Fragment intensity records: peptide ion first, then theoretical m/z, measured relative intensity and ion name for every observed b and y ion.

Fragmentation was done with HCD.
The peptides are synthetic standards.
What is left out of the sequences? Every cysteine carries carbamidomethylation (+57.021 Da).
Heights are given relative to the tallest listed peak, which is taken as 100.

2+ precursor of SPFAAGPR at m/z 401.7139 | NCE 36
(175.119,9) y1
(185.092,27) b2
(272.172,3) y2
(329.193,18) y3
(332.160,8) b3
(358.198,3) y7^2
(400.230,52) y4
(403.198,1) b4
(471.267,96) y5
(618.336,100) y6
(628.309,2) b7
(715.389,5) y7

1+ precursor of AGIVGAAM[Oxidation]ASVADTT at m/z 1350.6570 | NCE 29
(242.150,8) b3
(341.218,11) b4
(398.240,16) b5
(469.277,49) b6
(540.314,82) b7
(687.349,94) b8
(758.387,100) b9
(811.350,20) y8
(845.419,48) b10
(882.387,9) y9
(944.487,46) b11
(1010.446,14) y11
(1015.524,20) b12
(1130.551,27) b13
(1231.599,16) b14

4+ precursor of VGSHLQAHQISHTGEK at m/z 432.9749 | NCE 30
(147.113,71) y1
(157.097,35) b2
(333.177,43) y3
(432.558,42) b12^3
(434.225,92) y4
(495.923,95) y13^3
(543.941,100) y15^3
(554.281,56) y10^2
(658.315,92) y6
(674.852,65) y12^2
(771.400,83) y7
(899.458,39) y8

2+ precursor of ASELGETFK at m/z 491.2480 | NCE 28
(147.113,61) y1
(159.076,65) b2
(288.119,30) b3
(395.229,22) y3
(581.293,99) y5
(694.377,100) y6
(823.420,73) y7
(910.452,23) y8

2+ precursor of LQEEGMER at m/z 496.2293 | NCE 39
(175.119,46) y1
(242.150,25) b2
(304.162,15) y2
(371.193,3) b3
(435.202,6) y3
(492.223,59) y4
(621.266,48) y5
(750.309,100) y6
(878.367,16) y7

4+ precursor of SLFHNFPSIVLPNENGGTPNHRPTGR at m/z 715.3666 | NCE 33
(175.119,22) y1
(201.123,13) b2
(430.241,13) y4
(485.251,6) b4
(522.269,8) b9^2
(535.261,15) y15^3
(575.297,14) y11^2
(599.294,17) b5
(632.319,23) y12^2
(696.840,12) y13^2
(746.362,19) b6
(753.861,29) y14^2
(802.388,100) y15^2
(810.409,8) b22^3
(843.415,12) b7
(858.930,14) y16^2
(912.457,15) b17^2
(930.447,11) b8
(1043.531,13) b9
(1142.599,18) b10

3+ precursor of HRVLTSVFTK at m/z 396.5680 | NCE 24
(147.113,22) y1
(147.587,1) b2^2
(197.121,2) b3^2
(248.160,16) y2
(253.664,15) b4^2
(294.167,3) b2
(304.187,11) b5^2
(347.703,10) b6^2
(393.236,3) b3
(395.229,16) y3
(397.238,100) b7^2
(470.772,16) b8^2
(494.297,7) y4
(506.320,5) b4
(521.296,11) b9^2
(525.819,7) y9^2
(581.329,16) y5
(607.367,3) b5
(682.377,11) y6
(694.399,10) b6
(793.468,22) b7
(795.461,3) y7
(940.536,7) b8

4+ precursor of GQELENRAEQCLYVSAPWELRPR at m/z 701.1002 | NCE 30
(175.119,3) y1
(186.087,45) b2
(271.182,7) y4^2
(272.172,6) y2
(315.130,22) b3
(428.214,3) b4
(477.269,19) y7^2
(512.788,7) y8^2
(541.357,8) y4
(556.304,45) y9^2
(578.273,5) b10^2
(605.838,56) y10^2
(658.288,7) b11^2
(687.370,100) y11^2
(711.034,4) y17^3
(743.912,31) y12^2
(749.048,25) y18^3
(792.062,44) y19^3
(823.927,21) y13^2
(829.757,47) y20^3
(872.771,86) y21^3
(887.956,11) y14^2
(898.438,4) b8
(952.478,3) y15^2
(953.532,8) y7
(987.996,3) y16^2
(1027.480,9) b9
(1111.601,3) y9
(1155.539,4) b10

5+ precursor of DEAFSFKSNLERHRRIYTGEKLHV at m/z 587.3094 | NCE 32
(118.086,15) y1
(228.134,2) y6^3
(245.077,100) b2
(255.145,36) y2
(316.114,18) b3
(368.229,2) y3
(530.295,4) y9^2
(555.653,3) y13^3
(608.346,2) y10^2
(674.377,8) y16^3
(703.387,13) y17^3
(746.086,11) y18^3
(795.108,9) y19^3
(824.119,20) y20^3

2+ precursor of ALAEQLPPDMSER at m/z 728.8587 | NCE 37
(175.119,10) y1
(185.128,26) b2
(256.166,14) b3
(367.661,2) y6^2
(385.208,7) b4
(391.194,2) y3
(416.187,9) y7^2
(513.267,5) b5
(522.234,26) y4
(626.351,2) b6
(637.261,5) y5
(734.314,11) y6
(831.367,100) y7
(944.451,17) y8
(1072.509,8) y9
(1201.552,4) y10
(1272.589,4) y11

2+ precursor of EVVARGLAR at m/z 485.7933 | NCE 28
(175.119,95) y1
(229.118,38) b2
(246.156,9) y2
(328.187,8) b3
(363.219,11) b7^2
(371.738,10) y7^2
(416.262,39) y4
(421.272,100) y8^2
(555.325,24) b5
(725.430,61) b7
(796.468,55) b8

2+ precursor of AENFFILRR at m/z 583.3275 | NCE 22
(175.119,25) y1
(201.087,4) b2
(315.130,4) b3
(426.266,5) y6^2
(462.198,4) b4
(483.288,100) y7^2
(991.536,35) b8